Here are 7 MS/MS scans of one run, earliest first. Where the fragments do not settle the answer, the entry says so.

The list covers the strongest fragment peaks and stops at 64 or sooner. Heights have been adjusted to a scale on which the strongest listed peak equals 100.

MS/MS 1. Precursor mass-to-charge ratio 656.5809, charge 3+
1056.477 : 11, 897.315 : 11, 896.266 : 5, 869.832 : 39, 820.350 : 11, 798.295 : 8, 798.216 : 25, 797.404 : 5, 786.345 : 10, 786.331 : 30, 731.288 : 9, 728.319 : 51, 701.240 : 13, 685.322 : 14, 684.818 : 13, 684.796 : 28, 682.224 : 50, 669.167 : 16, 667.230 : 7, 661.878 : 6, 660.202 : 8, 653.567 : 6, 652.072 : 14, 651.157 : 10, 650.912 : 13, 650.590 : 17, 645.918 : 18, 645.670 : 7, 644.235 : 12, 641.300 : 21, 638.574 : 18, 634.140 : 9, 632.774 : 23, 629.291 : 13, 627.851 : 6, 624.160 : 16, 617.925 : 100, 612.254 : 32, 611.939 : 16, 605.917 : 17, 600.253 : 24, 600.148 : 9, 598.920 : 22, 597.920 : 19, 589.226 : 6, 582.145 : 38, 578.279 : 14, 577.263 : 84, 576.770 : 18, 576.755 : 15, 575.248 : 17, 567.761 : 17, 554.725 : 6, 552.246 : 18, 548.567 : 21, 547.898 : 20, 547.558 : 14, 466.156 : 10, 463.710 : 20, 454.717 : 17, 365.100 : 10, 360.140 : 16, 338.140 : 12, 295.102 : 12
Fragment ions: {"629.291": "y5", "797.404": "y7 +AP", "463.710": "y8²⁺ +E", "576.770": "y10²⁺ +PE", "641.300": "y11²⁺ +E", "684.796": "y12²⁺ +S", "728.319": "y13²⁺ +S", "600.148": "b5", "897.315": "b16²⁺", "454.717": "y8-H2O²⁺", "567.761": "y10-H2O²⁺", "632.774": "y11-NH3²⁺", "820.350": "y15-H3PO4²⁺", "582.145": "b5-H2O", "669.167": "b6-H2O", "798.216": "b7-H2O", "650.590": "prec-H2O³⁺", "650.912": "prec-NH3³⁺"}
Candidate peptides: {"ETS(+79.97)DSSEPEEAPHTTDR": "likely", "ET(+79.97)SDSSEPEEAPHTTDR": "unlikely"}
Observed mass: 1966.721 Da

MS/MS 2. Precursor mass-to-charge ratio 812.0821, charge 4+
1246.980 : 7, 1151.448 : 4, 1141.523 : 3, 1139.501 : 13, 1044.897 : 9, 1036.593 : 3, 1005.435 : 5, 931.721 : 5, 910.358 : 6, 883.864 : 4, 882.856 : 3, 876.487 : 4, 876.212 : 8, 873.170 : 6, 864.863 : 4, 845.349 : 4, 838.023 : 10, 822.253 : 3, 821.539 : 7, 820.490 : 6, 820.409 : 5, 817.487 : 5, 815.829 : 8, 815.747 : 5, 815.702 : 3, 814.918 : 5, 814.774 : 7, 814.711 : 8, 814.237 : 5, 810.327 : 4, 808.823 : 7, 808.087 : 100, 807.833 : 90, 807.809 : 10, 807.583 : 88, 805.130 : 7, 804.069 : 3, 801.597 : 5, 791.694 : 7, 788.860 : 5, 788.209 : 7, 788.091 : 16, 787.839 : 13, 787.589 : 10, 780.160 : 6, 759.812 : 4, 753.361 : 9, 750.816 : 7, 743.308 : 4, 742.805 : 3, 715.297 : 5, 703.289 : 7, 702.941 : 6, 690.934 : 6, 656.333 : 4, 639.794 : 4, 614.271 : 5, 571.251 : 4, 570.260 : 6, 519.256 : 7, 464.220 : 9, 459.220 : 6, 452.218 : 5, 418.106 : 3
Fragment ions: {"519.256": "y5", "753.361": "y7 +PH", "464.220": "y9²⁺ +SS", "1139.501": "y11 +PD", "570.260": "y11²⁺", "742.805": "y14²⁺ +EES", "931.721": "y27³⁺", "759.812": "b13²⁺", "702.941": "b19³⁺", "1246.980": "b23²⁺", "452.218": "b4-H3PO4", "639.794": "b11-H3PO4²⁺", "715.297": "b12-H2O²⁺", "750.816": "b13-H2O²⁺", "1044.897": "b19-H2O²⁺", "1151.448": "b21-NH3²⁺", "787.589": "prec-H3PO4⁴⁺", "807.583": "prec-H2O⁴⁺", "807.833": "prec-NH3⁴⁺", "743.308": "y14²⁺ M+1", "787.839": "prec-H3PO4⁴⁺ M+1", "788.091": "prec-H3PO4⁴⁺ M+2", "808.087": "prec-NH3⁴⁺ M+1"}
Candidate peptides: {"ERS(+79.97)PEGPREEEAAGGEEESPDSSPHGEASR": "likely", "ERSPEGPREEEAAGGEEES(+79.97)PDSSPHGEASR": "unlikely"}
Observed mass: 3244.299 Da

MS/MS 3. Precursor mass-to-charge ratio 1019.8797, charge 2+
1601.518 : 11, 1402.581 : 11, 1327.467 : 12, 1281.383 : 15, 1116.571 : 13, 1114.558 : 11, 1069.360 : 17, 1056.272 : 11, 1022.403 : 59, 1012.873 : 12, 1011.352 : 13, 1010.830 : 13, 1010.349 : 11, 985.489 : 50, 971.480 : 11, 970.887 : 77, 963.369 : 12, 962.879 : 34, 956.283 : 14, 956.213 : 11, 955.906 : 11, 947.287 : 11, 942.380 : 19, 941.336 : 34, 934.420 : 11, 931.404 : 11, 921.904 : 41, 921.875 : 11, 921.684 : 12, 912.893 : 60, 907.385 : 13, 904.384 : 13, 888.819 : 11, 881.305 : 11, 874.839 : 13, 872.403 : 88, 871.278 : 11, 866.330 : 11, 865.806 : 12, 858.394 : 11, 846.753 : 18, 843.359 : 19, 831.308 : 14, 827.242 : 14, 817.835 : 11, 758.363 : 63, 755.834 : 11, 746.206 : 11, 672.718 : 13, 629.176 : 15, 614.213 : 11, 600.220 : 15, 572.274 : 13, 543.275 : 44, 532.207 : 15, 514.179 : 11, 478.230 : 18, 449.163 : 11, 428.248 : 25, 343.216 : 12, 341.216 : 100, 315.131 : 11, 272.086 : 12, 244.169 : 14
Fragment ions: {"341.216": "y3 +PPK", "428.248": "y4 +S", "543.275": "y5 +D", "758.363": "y7 +SQ", "872.403": "y8 +N", "985.489": "y9 +L", "629.176": "b6", "1281.383": "b11", "315.131": "b4-H3PO4", "827.242": "b8-H3PO4", "956.283": "b9-H3PO4", "1069.360": "b10-H3PO4", "970.887": "prec-H3PO4²⁺", "1011.352": "prec-NH3²⁺"}
Candidate peptides: {"S(+79.97)ASSDTS(+79.97)EELNSQDSPPK": "possible", "SASS(+79.97)DTS(+79.97)EELNSQDSPPK": "unlikely", "SAS(+79.97)SDTS(+79.97)EELNSQDSPPK": "unlikely", "S(+79.97)ASSDT(+79.97)SEELNSQDSPPK": "unlikely"}
Observed mass: 2037.745 Da

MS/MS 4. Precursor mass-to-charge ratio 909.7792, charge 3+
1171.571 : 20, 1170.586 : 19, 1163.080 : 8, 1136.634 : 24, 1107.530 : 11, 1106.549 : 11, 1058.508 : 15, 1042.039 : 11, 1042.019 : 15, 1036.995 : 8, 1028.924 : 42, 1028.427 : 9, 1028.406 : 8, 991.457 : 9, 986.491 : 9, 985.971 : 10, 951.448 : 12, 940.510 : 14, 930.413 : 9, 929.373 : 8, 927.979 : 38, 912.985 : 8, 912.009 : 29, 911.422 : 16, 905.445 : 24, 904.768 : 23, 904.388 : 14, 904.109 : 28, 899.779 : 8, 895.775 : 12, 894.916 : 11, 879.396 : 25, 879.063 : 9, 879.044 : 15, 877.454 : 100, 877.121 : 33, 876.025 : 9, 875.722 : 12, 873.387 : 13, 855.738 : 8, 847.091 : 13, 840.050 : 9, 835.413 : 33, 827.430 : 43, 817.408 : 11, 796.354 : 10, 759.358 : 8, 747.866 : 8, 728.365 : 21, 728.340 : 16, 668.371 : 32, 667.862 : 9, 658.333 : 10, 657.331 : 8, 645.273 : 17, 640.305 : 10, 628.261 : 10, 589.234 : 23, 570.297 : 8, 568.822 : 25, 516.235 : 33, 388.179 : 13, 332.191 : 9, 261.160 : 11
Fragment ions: {"261.160": "y2 +NK", "332.191": "y3 +A", "570.297": "y5 +HT", "657.331": "y6 +S", "728.365": "y7 +A", "827.430": "y8 +V", "940.510": "y9 +I", "1136.634": "y11 +PV", "568.822": "y11²⁺", "667.862": "y13²⁺ +PT", "835.413": "y16²⁺ +PAS(+79.97)", "927.979": "y18²⁺ +GK", "1042.039": "y20²⁺ +LD", "1106.549": "y21²⁺ +E", "1170.586": "y22²⁺ +Q", "847.091": "y24³⁺ +AQ", "388.179": "b4", "516.235": "b5 +Q", "645.273": "b6 +E", "873.387": "b8 +LD", "930.413": "b9 +G", "1058.508": "b10 +K", "796.354": "b15²⁺", "640.305": "y6-NH3", "628.261": "b6-NH3", "877.121": "prec-H3PO4³⁺", "904.109": "prec-NH3³⁺", "877.454": "prec-H3PO4³⁺ M+1"}
Candidate peptides: {"STAQQELDGKPAS(+79.97)PTPVIVASHTANK": "likely", "STAQQELDGKPASPT(+79.97)PVIVASHTANK": "unlikely"}
Observed mass: 2726.316 Da

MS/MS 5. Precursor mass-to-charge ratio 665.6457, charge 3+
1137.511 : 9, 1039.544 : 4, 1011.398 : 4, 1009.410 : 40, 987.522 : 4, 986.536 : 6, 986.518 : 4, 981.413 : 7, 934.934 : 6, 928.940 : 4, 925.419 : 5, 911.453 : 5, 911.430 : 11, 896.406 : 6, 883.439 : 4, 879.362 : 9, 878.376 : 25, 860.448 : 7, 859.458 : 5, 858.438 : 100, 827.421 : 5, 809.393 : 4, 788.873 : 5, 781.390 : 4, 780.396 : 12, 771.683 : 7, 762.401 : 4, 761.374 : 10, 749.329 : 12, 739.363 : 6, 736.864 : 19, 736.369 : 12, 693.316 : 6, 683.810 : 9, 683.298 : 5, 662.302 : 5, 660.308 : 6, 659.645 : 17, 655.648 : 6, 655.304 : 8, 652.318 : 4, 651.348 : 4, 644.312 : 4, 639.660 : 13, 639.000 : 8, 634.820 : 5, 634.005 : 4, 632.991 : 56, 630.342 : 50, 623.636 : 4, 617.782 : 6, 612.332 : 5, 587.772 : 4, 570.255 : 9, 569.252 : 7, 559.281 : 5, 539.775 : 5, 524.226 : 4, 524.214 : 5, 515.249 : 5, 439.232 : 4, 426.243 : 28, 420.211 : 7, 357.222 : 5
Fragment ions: {"420.211": "y4", "630.342": "y6 +PL", "761.374": "y7 +M", "858.438": "y8 +P", "986.536": "y9 +K", "559.281": "y10²⁺ +M", "652.318": "y12²⁺ +GE", "736.369": "y14²⁺ +PA", "357.222": "b3 +SRL", "524.226": "b4 +S(+79.97)", "749.329": "b7 +PAG", "878.376": "b8 +E", "1009.410": "b9 +M", "1137.511": "b10 +K", "569.252": "b10²⁺", "617.782": "b11²⁺ +P", "683.298": "b12²⁺ +M", "896.406": "b16²⁺", "612.332": "y6-H2O", "827.421": "y16-H3PO4²⁺", "426.243": "b4-H3PO4", "651.348": "b7-H3PO4", "780.396": "b8-H3PO4", "911.430": "b9-H3PO4", "1039.544": "b10-H3PO4", "981.413": "a9", "632.991": "prec-H3PO4³⁺", "659.645": "prec-H2O³⁺", "439.232": "internal PMPL", "655.304": "internal PMPLSE"}
Candidate peptides: {"SRLS(+79.97)PAGEMKPMPLSEGK": "confident"}
Monoisotopic mass: 1993.9366 Da | Error: -10.7 ppm | Observed mass: 1993.915 Da

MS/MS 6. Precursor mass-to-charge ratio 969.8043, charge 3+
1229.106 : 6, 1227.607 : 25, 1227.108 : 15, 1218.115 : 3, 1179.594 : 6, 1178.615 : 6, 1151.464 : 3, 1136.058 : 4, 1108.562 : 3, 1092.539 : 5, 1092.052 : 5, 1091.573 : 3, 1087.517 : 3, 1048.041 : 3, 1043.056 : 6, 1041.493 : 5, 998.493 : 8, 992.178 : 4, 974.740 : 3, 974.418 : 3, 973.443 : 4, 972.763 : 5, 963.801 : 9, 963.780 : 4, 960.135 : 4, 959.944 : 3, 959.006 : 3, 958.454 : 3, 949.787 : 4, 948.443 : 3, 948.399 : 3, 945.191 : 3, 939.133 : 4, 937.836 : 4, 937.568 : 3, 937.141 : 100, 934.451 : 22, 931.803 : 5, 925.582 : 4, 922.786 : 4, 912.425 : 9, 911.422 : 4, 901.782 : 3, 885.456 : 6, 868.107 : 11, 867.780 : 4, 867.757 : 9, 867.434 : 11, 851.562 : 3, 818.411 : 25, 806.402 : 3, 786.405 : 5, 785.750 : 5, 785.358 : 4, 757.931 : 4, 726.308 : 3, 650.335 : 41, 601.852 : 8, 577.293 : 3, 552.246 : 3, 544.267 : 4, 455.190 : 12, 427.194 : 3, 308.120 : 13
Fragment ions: {"650.335": "y11²⁺", "934.451": "y16²⁺", "998.493": "y17²⁺ +K", "1048.041": "y18²⁺ +V", "1227.108": "y22²⁺", "867.434": "y23³⁺ +F", "308.120": "b3 +SGY", "455.190": "b4 +F", "552.246": "b5 +P", "726.308": "b7 +SS", "912.425": "b9 +SV", "911.422": "b17²⁺", "959.944": "b18²⁺ +P", "1108.562": "b21²⁺ +PIS", "885.456": "y16-H3PO4²⁺", "1218.115": "y22-H2O²⁺", "427.194": "a4", "937.141": "prec-H3PO4³⁺", "963.801": "prec-H2O³⁺", "1227.607": "y22²⁺ M+1"}
Candidate peptides: {"SGYFPSSSVKPC(+57.02)PVDGRPPISRPPS(+79.97)R": "possible", "SGYFPSSSVKPC(+57.02)PVDGRPPIS(+79.97)RPPSR": "unlikely"}
Observed mass: 2906.391 Da

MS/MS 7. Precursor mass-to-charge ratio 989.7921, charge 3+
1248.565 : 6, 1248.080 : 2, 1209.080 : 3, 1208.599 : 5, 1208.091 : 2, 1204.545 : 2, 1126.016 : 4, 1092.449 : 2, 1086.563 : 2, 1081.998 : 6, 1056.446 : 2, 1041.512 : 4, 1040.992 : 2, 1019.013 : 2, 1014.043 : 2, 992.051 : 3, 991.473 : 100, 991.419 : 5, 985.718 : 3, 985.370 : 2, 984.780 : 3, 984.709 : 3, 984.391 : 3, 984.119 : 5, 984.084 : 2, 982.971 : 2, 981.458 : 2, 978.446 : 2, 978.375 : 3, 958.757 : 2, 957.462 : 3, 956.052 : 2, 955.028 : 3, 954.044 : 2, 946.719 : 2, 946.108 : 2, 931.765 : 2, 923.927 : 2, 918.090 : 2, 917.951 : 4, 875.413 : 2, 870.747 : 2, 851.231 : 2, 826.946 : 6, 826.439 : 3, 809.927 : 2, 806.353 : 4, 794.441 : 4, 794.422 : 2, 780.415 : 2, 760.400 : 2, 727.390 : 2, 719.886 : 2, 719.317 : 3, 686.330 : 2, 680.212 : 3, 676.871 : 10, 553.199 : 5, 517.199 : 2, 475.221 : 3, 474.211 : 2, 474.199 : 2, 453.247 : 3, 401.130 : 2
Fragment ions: {"676.871": "y12²⁺", "727.390": "y13²⁺ +T", "826.439": "y15²⁺ +PT", "1208.091": "y24²⁺", "918.090": "y27³⁺ +S(+79.97)GI", "553.199": "b5", "984.119": "prec-NH3³⁺", "1208.599": "y24²⁺ M+1"}
Candidate peptides: {"TNS(+79.97)GISSASGGSTEPTTPDSERPAQALLR": "unlikely", "TNSGISSASGGST(+79.97)EPTTPDSERPAQALLR": "unlikely", "TNSGISSASGGS(+79.97)TEPTTPDSERPAQALLR": "unlikely", "T(+79.97)NSGISSASGGSTEPTTPDSERPAQALLR": "unlikely"}
Observed mass: 2966.354 Da

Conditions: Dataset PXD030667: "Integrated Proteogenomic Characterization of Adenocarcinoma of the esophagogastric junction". Sample from Homo sapiens. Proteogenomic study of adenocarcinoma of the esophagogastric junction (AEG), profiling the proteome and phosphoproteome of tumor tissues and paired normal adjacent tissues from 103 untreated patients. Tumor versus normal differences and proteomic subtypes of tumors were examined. Proteins were subjected to digestion with trypsin. Run on autoflex.